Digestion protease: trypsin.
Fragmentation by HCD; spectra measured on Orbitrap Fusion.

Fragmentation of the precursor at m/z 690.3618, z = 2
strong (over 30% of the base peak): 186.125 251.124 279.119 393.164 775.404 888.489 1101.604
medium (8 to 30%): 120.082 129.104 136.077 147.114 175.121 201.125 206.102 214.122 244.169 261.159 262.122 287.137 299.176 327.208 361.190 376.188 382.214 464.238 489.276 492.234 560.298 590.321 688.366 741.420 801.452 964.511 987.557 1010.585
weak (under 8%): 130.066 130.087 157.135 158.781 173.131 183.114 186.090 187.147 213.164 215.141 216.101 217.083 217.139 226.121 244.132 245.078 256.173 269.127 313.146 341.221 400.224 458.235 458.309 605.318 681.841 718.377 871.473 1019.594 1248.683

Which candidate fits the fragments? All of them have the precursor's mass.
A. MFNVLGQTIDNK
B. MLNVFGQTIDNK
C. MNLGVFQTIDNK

A
Ion matches (b and y): 15 for A, 10 for B and 8 for C.

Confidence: very strong
What each peak is: y1 = 147.11, y2 = 261.16, y3 = 376.19, y4 = 489.28, y5 = 590.32, y6 = 718.38, y7 = 775.40, y8 = 888.49, y9 = 987.56, y10 = 1101.60, y11 = 1248.68, b2 = 279.12, b3 = 393.16, b4 = 492.23, b5 = 605.32, y1-H2O = 129.10, y1-NH3 = 130.09, y2-NH3 = 244.13, a2 = 251.12, a4 = 464.24, prec-NH3++ = 681.84, internal GQ = 186.09, internal NV-CO = 186.13, internal TI-CO = 187.15, internal VL = 213.16, internal NV = 214.12, internal TI = 215.14, internal FN = 262.12, internal GQT-H2O = 269.13, internal GQT = 287.14, internal LGQ = 299.18, internal NVL = 327.21, internal FNV = 361.19, internal LGQT = 400.22, Imm-F = 120.08